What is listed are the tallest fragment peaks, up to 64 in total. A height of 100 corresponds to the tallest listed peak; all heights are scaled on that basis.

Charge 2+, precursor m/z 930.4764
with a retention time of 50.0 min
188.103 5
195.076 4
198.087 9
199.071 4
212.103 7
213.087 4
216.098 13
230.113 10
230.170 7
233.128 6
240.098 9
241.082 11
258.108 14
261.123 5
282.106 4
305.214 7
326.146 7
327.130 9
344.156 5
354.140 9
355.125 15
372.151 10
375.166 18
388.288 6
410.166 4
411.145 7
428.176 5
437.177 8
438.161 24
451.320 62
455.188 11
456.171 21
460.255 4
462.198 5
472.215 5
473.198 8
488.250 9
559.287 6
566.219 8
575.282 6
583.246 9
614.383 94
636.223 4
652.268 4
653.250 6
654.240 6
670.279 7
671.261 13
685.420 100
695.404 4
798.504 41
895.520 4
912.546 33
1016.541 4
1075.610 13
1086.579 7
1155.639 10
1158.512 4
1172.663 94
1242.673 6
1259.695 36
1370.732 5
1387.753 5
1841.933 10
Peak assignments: 451.320 is y1, 614.383 is y2, 685.420 is y3, 798.504 is y4, 912.546 is y5, 1075.610 is y6, 1172.663 is y7, 1259.695 is y8, 1387.753 is y9, 258.108 is b2, 372.151 is b3, 473.198 is b4, 895.520 is y5-17, 1155.639 is y7-17, 1242.673 is y8-17, 1370.732 is y9-17, 240.098 is b2-18, 241.082 is b2-17, 354.140 is b3-18, 355.125 is b3-17, 455.188 is b4-18, 456.171 is b4-17, 583.246 is b5-18, 670.279 is b6-18, 671.261 is b6-17, 1158.512 is b10-17, 230.113 is a2, 344.156 is a3, 188.103 is NT-28 internal, 198.087 is NT-18 internal, 216.098 is NT internal, 233.128 is PY-28 internal, 261.123 is PY internal, 375.166 is PYN internal, 462.198 is SPYN internal, 488.250 is PYNL internal, 559.287 is PYNLA internal, 305.214 is whole tag
Best match: QENTQSPYNLAYK(tmtpro), high, 99%
Formula: C76[13C]7H127N19[15N]2O27; Error: -0.2 ppm; Matched intensity: 82%; Bonds covered: 11 of 12; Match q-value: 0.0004; From protein: Renin receptor (Atp6ap2, Q6AXS4); Species: Rattus norvegicus; Order not shown by the fragments: Q1-E2

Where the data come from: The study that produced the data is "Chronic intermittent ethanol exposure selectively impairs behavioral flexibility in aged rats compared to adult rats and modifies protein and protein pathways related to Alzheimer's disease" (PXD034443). Species sampled: Rattus norvegicus. Conditions of this sample: material: hippocampus; time: young adult (8 weeks old at start); tmt mix: ethanol gavage and water gavage rats; fraction: 18. The proteins had been digested by trypsin. The mass spectrometer was Q Exactive HF.